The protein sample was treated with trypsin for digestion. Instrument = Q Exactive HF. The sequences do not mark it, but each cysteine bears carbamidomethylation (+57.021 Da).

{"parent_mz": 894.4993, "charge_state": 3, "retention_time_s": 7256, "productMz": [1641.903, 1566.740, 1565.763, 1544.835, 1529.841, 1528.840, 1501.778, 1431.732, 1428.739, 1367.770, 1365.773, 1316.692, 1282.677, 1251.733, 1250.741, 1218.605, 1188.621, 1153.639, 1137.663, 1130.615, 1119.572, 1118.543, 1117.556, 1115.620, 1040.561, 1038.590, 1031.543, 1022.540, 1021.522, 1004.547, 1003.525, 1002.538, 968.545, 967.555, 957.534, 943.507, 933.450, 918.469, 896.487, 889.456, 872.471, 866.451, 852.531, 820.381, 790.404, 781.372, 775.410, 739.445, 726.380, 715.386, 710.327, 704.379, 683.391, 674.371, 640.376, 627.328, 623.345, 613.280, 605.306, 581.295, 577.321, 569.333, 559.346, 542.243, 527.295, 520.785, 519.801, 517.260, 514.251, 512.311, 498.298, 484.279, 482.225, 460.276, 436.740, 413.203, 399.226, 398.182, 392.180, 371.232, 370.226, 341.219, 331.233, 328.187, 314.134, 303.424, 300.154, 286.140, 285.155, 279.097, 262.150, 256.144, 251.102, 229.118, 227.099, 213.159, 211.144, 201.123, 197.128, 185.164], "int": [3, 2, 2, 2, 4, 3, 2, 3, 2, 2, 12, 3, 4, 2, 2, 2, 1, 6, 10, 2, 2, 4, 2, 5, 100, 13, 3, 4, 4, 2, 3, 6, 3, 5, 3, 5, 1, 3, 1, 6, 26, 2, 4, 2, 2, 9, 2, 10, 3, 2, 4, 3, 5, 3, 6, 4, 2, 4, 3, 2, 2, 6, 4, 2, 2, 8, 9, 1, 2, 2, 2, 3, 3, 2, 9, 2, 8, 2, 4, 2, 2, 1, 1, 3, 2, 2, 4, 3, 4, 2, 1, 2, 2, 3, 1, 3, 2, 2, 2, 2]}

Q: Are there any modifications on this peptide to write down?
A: No, nothing to report.

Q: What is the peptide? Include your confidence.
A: NKGVQLVLDAVLDYLPAPTDVEAIK (confident)

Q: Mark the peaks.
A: y3 (331.23), y4 (460.28), y5 (559.35), y6 (674.37), y7 (775.41), y8 (872.47), y8(2+) (436.74), y9 (943.51), y10 (1040.56), y10(2+) (520.79), y11 (1153.64), y11(2+) (577.32), y12 (1316.69), y13 (1431.73), y14 (1544.84), b5 (527.30), b6 (640.38), b7 (739.45), b7(2+) (370.23), b8 (852.53), b9 (967.56), b9(2+) (484.28), b10 (1038.59), b10(2+) (519.80), b11 (1137.66), b11(2+) (569.33), b12 (1250.74), b13 (1365.77), b13(2+) (683.39), b14 (1528.84), b15 (1641.90), b19(2+) (1004.55), y10-H2O (1022.54), b6-NH3 (623.35), internal LV-CO (185.16), internal LD-CO (201.12), internal LP (211.14), internal LV (213.16), internal LD (229.12), internal DY-CO (251.10), internal DY (279.10), internal GVQ (285.16), internal DAV (286.14), internal LDA (300.15), internal PTD (314.13), internal VLD (328.19), internal VQL (341.22), internal LDY (392.18), internal VLDA (399.23), internal PTDV (413.20), internal PAPTD (482.23), internal PTDVE (542.24), internal PAPTDV (581.30), internal PTDVEA (613.28), b14 isotope (1529.84)
Probable second peptide in the scan: HDPVGVVGQIIPWNFPLLM(ox)AM(ox)WK, 3+, precursor 894.13. Ions: b6 (605.31), b9 (889.46), b10 (1002.54), y8 (1021.52), b11 (1115.62), y12 (1565.76)